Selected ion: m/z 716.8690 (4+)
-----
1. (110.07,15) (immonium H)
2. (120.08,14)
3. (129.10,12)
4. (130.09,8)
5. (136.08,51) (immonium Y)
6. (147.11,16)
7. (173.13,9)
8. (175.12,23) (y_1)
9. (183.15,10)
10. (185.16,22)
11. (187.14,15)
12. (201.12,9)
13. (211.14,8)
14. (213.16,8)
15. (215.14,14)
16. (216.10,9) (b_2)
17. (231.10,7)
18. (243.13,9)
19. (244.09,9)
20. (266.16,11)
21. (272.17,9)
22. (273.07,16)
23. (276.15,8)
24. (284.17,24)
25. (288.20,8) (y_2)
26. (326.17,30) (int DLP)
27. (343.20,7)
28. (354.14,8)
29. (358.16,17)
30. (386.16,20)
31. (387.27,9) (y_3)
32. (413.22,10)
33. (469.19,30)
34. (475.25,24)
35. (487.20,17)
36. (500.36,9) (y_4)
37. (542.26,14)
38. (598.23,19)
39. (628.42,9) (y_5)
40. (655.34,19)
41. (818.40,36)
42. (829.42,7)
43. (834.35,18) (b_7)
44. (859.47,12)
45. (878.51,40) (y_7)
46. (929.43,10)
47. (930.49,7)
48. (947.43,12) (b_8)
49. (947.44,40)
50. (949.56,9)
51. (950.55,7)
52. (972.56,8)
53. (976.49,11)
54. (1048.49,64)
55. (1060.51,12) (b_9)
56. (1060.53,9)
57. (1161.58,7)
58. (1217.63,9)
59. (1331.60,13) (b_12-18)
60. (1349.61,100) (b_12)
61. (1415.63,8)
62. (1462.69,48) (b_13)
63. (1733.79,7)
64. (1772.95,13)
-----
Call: SQQHESHILSSDLPLDQAYSQIVIR
Confidence in the match: 0.99
Chemical formula: C124H198N36O42; Mass error: +0.2 ppm; Explained intensity: 37%; Bond coverage: 12 of 24; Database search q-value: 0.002; Measured neutral mass: 2863.447 Da; Cleavage: one end was not made by the enzyme; Order taken from the database: S1-Q2, Q3-H7, S10-D12, P14-A18, Y19-S20

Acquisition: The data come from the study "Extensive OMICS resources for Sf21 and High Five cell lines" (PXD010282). Species listed for the study: Spodoptera frugiperda and Trichoplusia ni. Experimental condition: strain: Sf21; material: cells; extract: tryptic peptides, high pH reversed-phase prefractionated; method: MaxQuant Andromeda peak list, HCD FTMS. Digestion of the proteins employed trypsin. Note that fragments of known charge are reported as if singly charged.